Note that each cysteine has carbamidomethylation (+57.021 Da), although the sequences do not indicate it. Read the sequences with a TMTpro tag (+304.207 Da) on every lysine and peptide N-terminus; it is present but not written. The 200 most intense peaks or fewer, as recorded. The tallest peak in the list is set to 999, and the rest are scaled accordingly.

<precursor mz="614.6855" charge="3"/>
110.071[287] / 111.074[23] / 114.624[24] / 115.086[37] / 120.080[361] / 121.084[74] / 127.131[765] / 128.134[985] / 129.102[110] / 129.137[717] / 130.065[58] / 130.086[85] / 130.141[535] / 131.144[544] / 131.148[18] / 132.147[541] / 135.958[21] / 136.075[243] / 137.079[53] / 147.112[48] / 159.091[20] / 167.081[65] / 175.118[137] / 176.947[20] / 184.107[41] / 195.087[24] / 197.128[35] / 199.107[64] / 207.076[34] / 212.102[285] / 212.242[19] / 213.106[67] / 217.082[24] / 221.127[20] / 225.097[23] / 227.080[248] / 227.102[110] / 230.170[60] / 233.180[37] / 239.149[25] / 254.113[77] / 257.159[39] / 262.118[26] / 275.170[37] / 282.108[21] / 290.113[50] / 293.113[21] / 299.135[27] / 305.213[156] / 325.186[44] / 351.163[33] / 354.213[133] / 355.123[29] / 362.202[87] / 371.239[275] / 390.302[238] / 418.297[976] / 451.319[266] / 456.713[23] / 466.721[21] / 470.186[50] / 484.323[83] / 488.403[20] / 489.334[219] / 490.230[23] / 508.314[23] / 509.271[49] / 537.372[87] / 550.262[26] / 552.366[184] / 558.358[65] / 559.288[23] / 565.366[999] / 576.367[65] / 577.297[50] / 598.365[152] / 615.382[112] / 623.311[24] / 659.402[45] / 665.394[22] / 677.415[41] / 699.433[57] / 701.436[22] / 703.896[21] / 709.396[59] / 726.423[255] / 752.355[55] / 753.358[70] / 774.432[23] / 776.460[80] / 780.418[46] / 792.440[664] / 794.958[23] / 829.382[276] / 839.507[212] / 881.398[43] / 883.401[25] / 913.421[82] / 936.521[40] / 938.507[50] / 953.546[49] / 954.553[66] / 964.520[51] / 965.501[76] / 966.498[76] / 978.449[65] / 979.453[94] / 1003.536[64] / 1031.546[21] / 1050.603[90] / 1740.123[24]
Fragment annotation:
  175.118 y1
  371.239 y3
  484.323 y4
  598.365 y5
  726.423 y6
  839.507 y7
  953.546 y8
  1050.603 y9
  418.297 b1
  489.334 b2
  576.367 b3
  677.415 b4
  792.440 b5
  1003.536 b7
  257.159 y2-NH3
  354.213 y3-NH3
  709.396 y6-NH3
  936.521 y8-NH3
  558.358 b3-H2O
  659.402 b4-H2O
  774.432 b5-H2O
  390.302 a1
  325.186 int(PNL)
  305.213 intact tag
  127.131 tag reporter
  128.134 tag reporter
  129.137 tag reporter
  130.141 tag reporter
  131.144 tag reporter
  131.148 tag reporter
  132.147 tag reporter
What it could be: {"LASTDPNLQNIPVR": "99%"}
PTMs: only the fixed ones | Chemical formula: C74[13C]7H137N21[15N]2O25 | Theoretical neutral mass: 1841.0332 Da | Mass error: +0.8 ppm | Explained intensity: 56% | Backbone bonds with an ion: 12 of 13 | Order taken from the database: P12-V13

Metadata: Peptides were generated by digestion with trypsin. Spectra from Orbitrap Exploris 480. Fragments with a clear isotope pattern were recalculated as singly charged ions.